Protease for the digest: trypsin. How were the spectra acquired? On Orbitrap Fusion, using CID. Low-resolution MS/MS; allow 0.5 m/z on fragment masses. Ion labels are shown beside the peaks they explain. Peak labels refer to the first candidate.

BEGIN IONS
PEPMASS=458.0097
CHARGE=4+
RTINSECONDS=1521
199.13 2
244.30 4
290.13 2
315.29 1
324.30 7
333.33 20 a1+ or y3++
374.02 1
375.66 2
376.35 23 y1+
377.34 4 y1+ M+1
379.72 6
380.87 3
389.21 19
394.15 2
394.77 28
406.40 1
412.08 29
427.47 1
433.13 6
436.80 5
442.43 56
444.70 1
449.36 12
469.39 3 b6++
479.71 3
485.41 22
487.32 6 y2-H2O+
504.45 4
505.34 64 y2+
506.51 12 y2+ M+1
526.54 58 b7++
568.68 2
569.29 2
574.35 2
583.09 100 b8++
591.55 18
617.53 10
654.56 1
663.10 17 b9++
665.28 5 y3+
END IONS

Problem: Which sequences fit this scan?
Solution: {"[+229.1629]-MLNHVLNIC[+57.0215]EK[+229.1629]": 0.95}

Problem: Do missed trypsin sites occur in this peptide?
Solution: Zero missed sites.

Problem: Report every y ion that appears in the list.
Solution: y1, y2 and y3.